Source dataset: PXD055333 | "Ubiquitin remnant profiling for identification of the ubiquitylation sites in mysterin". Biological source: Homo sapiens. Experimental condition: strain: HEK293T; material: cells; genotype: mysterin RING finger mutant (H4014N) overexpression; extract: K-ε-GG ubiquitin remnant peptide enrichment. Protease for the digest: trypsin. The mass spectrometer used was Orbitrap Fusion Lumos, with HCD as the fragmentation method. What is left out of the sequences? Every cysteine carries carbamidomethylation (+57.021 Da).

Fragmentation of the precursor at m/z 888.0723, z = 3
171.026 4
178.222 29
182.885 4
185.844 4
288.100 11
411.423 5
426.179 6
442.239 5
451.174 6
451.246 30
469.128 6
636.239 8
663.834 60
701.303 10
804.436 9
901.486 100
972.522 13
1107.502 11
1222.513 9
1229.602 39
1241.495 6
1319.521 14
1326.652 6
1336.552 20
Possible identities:
1. WVKAMERAASGWSPSWPNDGDLSD | uncertain, 60%
2. another sequence or form | uncertain, 40%
Observed mass: 2661.195 Da
Interpreted peaks:
ion	m/z
b7	901.486
b7^2+	451.246
b8	972.522
b20^2+	1107.502
b7-H2O^2+	442.239